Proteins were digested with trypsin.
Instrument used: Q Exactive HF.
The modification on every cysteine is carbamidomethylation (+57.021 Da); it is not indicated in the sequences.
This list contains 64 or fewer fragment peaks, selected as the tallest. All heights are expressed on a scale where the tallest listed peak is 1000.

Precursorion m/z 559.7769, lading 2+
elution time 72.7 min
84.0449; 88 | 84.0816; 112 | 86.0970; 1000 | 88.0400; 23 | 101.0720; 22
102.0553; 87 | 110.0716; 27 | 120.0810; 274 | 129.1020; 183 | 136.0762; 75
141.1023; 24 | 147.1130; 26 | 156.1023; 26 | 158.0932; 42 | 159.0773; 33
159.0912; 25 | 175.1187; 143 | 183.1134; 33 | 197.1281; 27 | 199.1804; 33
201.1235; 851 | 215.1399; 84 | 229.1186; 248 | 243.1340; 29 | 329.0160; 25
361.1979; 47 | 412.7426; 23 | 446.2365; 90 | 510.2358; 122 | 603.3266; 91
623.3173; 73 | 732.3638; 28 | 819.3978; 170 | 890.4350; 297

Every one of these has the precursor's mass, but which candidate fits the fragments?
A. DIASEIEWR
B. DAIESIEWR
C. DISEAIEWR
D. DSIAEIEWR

It is A, DIASEIEWR. A count of matched b and y ions gives 7 for A, 4 for B, 5 for C and 4 for D.

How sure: 99%
Ions assigned: Imm-E-H2O at 84.0449; Imm-L/I at 86.0970; a1 at 88.0400; Imm-E at 102.0553; y1-NH3 at 158.0932; internal-AS at 159.0773; Imm-W at 159.0912; y1 at 175.1187; a2 at 201.1235; internal-EI-CO at 215.1399; b2 at 229.1186; internal-EI at 243.1340; y2 at 361.1979; y4 at 603.3266; y5 at 732.3638; y6 at 819.3978; y7 at 890.4350